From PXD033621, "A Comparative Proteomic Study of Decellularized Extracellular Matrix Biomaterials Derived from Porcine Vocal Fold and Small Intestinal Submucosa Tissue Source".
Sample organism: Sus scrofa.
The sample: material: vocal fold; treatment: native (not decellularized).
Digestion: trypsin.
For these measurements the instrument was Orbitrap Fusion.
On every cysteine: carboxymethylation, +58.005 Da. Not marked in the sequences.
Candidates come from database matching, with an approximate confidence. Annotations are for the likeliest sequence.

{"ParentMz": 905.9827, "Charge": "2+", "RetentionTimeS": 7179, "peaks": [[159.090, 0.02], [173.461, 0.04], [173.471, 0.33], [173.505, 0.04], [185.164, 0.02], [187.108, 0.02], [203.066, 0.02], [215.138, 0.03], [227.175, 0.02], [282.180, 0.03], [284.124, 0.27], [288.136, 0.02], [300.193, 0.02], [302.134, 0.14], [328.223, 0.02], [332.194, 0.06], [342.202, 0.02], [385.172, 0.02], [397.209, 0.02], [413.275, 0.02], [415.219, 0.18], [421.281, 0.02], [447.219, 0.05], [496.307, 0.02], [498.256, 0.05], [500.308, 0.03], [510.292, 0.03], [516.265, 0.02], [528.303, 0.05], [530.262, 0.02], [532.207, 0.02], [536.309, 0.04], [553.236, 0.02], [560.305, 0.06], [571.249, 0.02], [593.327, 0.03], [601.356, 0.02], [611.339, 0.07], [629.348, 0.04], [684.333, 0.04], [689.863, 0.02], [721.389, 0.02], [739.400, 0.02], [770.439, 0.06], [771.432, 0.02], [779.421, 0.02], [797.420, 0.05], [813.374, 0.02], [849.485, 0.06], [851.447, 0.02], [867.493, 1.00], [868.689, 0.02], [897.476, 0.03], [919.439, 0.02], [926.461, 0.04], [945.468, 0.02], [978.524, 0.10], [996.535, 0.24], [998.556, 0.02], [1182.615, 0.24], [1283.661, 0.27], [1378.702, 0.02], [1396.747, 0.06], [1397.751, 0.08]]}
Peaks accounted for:
y4	332.194
y5	447.219
y6	560.305
y8	770.439
y9	867.493
y10	996.535
y11	1182.615
y12	1283.661
y13	1396.747
b2	203.066
b3	302.134
b4	415.219
b5	528.303
b6	629.348
y9-H2O	849.485
y10-H2O	978.524
b3-H2O	284.124
b4-H2O	397.209
b5-H2O	510.292
b6-H2O	611.339
b7-H2O	797.420
b8-H2O	926.461
a5	500.308
a6	601.356
parent-NH3++	897.476
internal SV	187.108
internal LT	215.138
internal LL	227.175
internal SVL-H2O	282.180
internal TW	288.136
internal SVL	300.193
internal LLT	328.223
internal IID	342.202
internal SVLL	413.275
internal PPII	421.281
internal LTWE	530.262
internal PPIID	536.309
internal PPIIDG	593.327
imm. W	159.090
y13 iso1	1397.751
Proposed peptide: DSVLLTWEPPIIDGGAK, probability 0.99
Elemental formula: C83H131N19O26
Precursor error: -0.2 ppm
Share of listed intensity explained: 80%
Order not fixed by the main ion series: D1-S2, P10-I11, G14-K17